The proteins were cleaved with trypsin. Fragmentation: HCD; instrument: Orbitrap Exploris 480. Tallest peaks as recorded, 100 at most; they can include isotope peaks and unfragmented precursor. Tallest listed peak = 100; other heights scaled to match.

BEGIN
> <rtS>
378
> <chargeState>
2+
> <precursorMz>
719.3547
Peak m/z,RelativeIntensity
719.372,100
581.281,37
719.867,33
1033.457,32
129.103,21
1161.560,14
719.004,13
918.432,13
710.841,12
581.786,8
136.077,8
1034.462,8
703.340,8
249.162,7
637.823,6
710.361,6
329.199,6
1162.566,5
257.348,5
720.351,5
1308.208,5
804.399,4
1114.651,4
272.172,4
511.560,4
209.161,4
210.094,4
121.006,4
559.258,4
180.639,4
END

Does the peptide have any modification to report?
No, nothing to report.

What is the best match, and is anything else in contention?
YLKDNTSGTEGPR - almost certain

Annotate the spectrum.
136.077 [immonium Y], 249.162 [a2], 272.172 [y2], 329.199 [y3], 581.281 [y11 2+], 581.786 [y11 2+ M+1], 637.823 [y12 2+], 703.340 [y7], 710.361 [precursor-H2O 2+], 710.841 [precursor-NH3 2+], 804.399 [y8], 918.432 [y9], 1033.457 [y10], 1034.462 [y10 M+1], 1161.560 [y11], 1162.566 [y11 M+1]

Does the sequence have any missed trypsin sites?
1 in total, after K3.

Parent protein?
Penicillin-binding protein 1A (DEACI_2858, A0A8S0Y3L3), residues 865 to 877.